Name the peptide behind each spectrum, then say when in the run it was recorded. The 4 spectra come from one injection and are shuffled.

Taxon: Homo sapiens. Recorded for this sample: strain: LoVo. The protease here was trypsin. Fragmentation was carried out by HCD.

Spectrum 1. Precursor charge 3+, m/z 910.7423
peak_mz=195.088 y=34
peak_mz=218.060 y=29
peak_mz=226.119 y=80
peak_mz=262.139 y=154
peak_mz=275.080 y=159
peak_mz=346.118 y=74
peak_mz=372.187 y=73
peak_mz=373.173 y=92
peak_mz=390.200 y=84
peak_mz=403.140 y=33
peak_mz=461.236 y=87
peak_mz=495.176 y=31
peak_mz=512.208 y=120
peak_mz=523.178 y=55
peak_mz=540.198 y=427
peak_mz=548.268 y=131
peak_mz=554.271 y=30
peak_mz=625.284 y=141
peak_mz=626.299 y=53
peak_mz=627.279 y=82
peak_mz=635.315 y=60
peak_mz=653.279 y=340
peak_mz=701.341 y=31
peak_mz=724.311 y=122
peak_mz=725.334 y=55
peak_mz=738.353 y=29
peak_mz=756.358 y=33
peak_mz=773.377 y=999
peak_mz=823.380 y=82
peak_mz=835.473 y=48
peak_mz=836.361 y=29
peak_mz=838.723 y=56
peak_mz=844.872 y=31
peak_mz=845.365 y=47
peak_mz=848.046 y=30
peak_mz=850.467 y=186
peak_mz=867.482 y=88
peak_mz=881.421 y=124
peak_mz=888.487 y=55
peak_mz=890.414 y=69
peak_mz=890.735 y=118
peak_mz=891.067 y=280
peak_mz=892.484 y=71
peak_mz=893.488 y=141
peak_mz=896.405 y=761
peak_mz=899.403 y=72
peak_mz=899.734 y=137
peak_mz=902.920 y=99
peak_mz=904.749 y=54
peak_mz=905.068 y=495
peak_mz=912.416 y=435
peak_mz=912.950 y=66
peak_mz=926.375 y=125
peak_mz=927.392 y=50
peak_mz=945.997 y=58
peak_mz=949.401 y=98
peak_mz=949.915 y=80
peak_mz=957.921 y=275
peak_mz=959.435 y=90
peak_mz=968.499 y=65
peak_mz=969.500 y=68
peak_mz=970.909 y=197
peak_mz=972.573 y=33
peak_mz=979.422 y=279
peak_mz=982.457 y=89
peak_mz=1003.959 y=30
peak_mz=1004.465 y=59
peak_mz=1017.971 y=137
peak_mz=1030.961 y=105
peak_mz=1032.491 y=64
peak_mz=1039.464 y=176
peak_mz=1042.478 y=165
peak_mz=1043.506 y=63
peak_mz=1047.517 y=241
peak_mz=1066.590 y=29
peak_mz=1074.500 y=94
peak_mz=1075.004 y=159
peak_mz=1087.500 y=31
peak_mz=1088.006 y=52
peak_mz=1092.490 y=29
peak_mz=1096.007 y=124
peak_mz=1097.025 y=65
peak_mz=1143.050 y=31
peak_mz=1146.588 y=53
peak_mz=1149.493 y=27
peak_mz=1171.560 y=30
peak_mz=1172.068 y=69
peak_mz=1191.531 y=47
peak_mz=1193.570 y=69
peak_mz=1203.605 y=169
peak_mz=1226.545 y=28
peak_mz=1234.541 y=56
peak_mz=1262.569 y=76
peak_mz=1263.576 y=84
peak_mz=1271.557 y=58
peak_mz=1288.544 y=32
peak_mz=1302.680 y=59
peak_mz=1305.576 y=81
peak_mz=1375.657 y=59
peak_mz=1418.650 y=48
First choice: C(cam)GGAGHIASDC(cam)K(carb)FQRPGDPQSAQDK (prob. 99%)
Peak identities: 195.088 internal GH, 218.060 b2, 226.119 internal PQ, 262.139 y2, 275.080 b3, 346.118 b4, 372.187 y3-H2O, 373.173 y3-NH3, 390.200 y3, 403.140 b5, 461.236 y4, 540.198 b6, 548.268 y5, 625.284 a7, 653.279 b7, 724.311 b8, 756.358 y7-NH3, 773.377 y7, 836.361 b15-NH3²⁺, 844.872 b15²⁺, 902.920 y15²⁺, 904.749 precursor-H2O³⁺, 905.068 precursor-NH3³⁺, 926.375 b10, 970.909 b18-NH3²⁺, 979.422 b18²⁺, 1003.959 y17²⁺, 1004.465 y17²⁺ 13C, 1030.961 y18-NH3²⁺, 1039.464 y18²⁺, 1042.478 y10, 1087.500 y19-NH3²⁺, 1088.006 y19-NH3²⁺ 13C, 1096.007 y19²⁺, 1226.545 b23-NH3²⁺
Eluted at 65.9 min

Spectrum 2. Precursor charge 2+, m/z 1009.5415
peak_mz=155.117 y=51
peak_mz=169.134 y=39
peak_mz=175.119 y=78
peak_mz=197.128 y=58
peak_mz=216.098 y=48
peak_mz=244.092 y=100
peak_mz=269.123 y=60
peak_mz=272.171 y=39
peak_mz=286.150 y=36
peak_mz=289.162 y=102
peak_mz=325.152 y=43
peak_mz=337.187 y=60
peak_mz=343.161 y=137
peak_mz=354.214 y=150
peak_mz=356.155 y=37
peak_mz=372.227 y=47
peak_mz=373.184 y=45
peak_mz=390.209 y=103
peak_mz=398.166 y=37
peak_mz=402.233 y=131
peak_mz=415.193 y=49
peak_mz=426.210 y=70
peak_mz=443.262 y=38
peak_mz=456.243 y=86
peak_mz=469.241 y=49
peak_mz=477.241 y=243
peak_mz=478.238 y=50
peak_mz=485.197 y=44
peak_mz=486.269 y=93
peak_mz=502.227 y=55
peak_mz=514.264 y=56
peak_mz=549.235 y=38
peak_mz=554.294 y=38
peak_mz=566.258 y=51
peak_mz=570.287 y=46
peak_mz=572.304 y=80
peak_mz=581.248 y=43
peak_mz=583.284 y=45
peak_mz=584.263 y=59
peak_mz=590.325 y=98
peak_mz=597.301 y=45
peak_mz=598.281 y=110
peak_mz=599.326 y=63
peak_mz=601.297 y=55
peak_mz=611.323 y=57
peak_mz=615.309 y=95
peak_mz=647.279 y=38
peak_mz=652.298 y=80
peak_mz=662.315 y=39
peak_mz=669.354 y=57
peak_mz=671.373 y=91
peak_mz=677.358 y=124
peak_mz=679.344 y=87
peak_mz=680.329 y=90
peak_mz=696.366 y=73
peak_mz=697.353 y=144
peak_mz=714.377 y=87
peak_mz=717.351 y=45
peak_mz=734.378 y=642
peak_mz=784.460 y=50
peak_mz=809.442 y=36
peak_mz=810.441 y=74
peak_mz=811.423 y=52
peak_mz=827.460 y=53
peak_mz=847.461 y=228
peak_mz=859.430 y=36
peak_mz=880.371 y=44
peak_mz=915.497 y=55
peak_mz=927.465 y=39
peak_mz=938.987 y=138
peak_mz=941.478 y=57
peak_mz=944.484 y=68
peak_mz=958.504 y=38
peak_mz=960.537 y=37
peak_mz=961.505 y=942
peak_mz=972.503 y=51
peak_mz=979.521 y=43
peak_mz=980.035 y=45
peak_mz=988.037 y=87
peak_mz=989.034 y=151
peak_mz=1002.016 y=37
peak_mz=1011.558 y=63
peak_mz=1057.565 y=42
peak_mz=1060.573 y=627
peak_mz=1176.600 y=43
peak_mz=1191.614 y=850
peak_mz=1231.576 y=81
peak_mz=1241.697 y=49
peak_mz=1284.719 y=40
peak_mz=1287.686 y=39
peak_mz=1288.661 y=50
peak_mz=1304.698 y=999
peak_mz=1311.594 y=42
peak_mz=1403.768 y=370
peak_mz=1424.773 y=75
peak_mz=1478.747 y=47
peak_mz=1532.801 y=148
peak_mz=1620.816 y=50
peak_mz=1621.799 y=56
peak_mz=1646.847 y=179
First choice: (carb)-LSKNEVLMVNIGSLSTGGR (prob. 95%)
Peak identities: 175.119 y1, 216.098 internal TGG, 244.092 internal NE, 289.162 y3, 325.152 internal NEV-H2O, 343.161 internal NEV, 354.214 b3-H2O, 372.227 b3, 373.184 y4-NH3, 390.209 y4, 456.243 internal NEVL, 469.241 b4-NH3, 477.241 y5, 486.269 b4, 590.325 y6, 597.301 b5-H2O, 598.281 b5-NH3, 615.309 b5, 677.358 y7, 696.366 b6-H2O, 697.353 b6-NH3, 714.377 b6, 717.351 y8-NH3, 734.378 y8, 810.441 b7-NH3, 827.460 b7, 847.461 y9, 941.478 b8-NH3, 944.484 y10-NH3, 958.504 b8, 961.505 y10, 1057.565 b9, 1060.573 y11, 1191.614 y12, 1304.698 y13, 1403.768 y14, 1532.801 y15, 1646.847 y16
Eluted at 242.8 min

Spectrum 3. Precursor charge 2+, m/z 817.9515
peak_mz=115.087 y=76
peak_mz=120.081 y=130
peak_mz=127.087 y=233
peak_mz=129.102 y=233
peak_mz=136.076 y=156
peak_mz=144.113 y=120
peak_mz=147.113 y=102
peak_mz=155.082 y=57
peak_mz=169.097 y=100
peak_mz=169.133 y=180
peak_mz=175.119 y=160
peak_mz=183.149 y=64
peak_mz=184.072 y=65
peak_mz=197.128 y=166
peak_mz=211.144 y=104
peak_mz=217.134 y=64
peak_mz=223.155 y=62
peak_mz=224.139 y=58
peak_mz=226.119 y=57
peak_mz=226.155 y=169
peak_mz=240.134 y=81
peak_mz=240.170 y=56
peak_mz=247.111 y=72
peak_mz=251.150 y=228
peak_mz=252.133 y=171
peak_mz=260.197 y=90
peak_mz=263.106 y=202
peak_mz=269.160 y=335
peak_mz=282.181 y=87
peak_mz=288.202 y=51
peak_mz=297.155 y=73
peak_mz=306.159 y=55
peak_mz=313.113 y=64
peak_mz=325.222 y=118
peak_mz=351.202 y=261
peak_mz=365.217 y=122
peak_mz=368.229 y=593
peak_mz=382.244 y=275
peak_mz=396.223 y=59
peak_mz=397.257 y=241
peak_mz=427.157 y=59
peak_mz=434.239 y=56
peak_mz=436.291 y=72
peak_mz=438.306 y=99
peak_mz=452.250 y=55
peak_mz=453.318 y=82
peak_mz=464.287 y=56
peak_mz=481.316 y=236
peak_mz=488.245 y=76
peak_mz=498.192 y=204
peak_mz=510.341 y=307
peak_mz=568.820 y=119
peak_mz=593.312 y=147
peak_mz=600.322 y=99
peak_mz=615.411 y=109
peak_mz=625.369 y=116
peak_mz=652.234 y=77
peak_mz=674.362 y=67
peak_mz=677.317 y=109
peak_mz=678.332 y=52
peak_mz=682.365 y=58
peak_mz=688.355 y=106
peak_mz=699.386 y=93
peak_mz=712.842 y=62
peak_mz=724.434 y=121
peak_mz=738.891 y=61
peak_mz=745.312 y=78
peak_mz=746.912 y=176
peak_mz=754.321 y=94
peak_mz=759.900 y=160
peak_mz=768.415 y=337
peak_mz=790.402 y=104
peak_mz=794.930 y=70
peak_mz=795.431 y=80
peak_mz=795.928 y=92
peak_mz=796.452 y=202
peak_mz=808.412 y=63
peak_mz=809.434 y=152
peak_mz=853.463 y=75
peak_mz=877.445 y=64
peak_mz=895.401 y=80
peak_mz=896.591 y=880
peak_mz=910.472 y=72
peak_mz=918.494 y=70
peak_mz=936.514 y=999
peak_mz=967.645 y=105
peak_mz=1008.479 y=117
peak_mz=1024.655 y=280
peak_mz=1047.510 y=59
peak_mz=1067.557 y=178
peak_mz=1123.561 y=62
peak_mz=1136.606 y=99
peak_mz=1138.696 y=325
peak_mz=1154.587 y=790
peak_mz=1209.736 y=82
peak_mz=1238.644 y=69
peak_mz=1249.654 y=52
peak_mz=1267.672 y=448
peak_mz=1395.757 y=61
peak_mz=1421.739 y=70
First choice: (carb)-VPKISMPDVDLHLK (prob. 99%)
Peak identities: 115.087 a1, 129.102 y1-H2O, 147.113 y1, 240.134 b2, 260.197 y2, 351.202 b3-NH3, 368.229 b3, 397.257 y3, 453.318 a4, 464.287 b4-NH3, 481.316 b4, 510.341 y4, 625.369 y5, 682.365 b6-NH3, 688.355 b12²⁺, 699.386 b6, 724.434 y6, 746.912 y13²⁺, 809.434 precursor-NH3²⁺, 936.514 y8, 1067.557 y9, 1154.587 y10, 1238.644 b11, 1249.654 y11-H2O, 1267.672 y11, 1395.757 y12
Eluted at 220.9 min

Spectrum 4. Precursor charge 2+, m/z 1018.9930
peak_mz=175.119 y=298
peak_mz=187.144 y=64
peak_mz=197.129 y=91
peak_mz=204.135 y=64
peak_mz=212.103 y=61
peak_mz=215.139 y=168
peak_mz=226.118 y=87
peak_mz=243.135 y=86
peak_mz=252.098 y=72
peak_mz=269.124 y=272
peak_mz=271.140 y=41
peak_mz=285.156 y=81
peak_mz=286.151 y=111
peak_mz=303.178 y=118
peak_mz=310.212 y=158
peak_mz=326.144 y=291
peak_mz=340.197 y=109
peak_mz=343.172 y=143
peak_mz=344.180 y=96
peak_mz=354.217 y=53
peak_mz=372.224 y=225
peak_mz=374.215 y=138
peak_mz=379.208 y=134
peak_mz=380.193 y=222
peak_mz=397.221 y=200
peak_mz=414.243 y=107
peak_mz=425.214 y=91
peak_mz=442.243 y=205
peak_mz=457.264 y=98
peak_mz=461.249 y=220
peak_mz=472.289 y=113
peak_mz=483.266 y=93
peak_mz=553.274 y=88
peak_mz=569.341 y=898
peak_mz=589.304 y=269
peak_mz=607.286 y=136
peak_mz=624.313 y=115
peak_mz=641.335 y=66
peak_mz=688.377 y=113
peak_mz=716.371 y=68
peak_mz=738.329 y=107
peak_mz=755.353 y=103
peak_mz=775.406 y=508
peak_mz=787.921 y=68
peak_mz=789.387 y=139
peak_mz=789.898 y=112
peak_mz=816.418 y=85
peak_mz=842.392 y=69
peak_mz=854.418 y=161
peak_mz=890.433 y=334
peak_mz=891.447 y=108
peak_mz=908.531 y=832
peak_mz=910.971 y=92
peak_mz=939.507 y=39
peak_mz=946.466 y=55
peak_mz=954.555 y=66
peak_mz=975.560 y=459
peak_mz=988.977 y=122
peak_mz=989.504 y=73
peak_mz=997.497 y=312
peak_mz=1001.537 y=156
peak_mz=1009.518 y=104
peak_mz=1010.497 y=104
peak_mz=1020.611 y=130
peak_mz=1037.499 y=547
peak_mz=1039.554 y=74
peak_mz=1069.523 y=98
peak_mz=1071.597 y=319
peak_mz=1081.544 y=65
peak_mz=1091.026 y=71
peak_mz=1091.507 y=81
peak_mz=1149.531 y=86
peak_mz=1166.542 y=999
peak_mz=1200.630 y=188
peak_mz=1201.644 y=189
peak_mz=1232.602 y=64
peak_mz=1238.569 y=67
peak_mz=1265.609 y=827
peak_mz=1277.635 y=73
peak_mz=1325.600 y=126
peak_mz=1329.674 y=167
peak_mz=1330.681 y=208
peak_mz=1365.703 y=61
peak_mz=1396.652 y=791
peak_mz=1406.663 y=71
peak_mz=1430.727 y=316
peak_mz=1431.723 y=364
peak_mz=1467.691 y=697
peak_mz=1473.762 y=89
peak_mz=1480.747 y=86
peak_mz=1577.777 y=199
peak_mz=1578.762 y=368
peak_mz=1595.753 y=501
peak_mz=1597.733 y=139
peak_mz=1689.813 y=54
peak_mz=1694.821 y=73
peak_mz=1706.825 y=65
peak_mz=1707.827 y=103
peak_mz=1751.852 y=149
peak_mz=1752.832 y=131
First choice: (carb)-KNGVQAMVEFDSVQSAQR (prob. 99%)
Peak identities: 175.119 y1, 269.124 b2-NH3, 271.140 internal NGV, 285.156 internal GVQ, 286.151 b2, 303.178 y2, 326.144 b3-NH3, 343.172 b3, 374.215 y3, 414.243 a4, 425.214 b4-NH3, 442.243 b4, 461.249 y4, 553.274 b5-NH3, 589.304 y5, 624.313 b6-NH3, 641.335 b6, 688.377 y6, 755.353 b7-NH3, 775.406 y7, 854.418 b8-NH3, 890.433 y8, 1037.499 y9, 1149.531 y10-NH3, 1166.542 y10, 1265.609 y11, 1396.652 y12, 1467.691 y13, 1595.753 y14, 1694.821 y15, 1751.852 y16
Apparently also in the isolation window: LTIEFTEEYPNKPPTVR [z=2] - 215.139 b2, 457.264 b4, 472.289 y4, 569.341 y5, 908.531 y8, 1071.597 y9, 1200.630 y10, 1329.674 y11, 1430.727 y12
Eluted at 177.9 min